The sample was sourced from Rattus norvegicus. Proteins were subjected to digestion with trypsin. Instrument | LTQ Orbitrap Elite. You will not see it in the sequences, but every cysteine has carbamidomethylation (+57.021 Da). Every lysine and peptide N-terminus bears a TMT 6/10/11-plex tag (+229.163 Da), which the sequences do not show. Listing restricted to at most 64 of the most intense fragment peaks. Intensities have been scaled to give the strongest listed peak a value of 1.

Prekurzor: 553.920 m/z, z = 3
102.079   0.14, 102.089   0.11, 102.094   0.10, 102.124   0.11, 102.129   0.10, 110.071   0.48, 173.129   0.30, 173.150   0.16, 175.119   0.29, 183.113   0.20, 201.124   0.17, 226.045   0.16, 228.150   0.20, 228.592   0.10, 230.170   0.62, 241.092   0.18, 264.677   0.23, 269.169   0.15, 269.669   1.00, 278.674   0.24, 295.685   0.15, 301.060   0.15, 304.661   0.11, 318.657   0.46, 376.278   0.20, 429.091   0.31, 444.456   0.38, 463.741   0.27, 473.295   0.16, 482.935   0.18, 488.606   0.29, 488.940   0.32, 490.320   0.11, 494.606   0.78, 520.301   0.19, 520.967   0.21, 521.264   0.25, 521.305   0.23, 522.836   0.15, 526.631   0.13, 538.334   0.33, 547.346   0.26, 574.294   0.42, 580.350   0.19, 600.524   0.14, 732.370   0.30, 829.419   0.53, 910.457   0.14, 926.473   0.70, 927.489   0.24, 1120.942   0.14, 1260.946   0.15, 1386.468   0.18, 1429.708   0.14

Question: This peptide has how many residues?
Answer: Peptide length = 12 residues.

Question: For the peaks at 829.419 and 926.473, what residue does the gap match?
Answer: The spacing comes out at 97.054. That corresponds to proline (P), residue mass 97.053.

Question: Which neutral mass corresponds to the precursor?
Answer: Mass (neutral) 1658.738 Da, computed as (m/z − 1.00728) × 3.

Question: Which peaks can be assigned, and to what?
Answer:
- 175.119: y1
- 228.150: b2-H3PO4^2
- 230.170: cleaved tag
- 318.657: b3-H3PO4^2
- 463.741: y9^2
- 521.264: precursor-H3PO4^3
- 574.294: y5
- 732.370: y7
- 829.419: y8
- 926.473: y9

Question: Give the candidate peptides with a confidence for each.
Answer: {"S(ph)RT(ph)PPSAPSQSR": 0.99}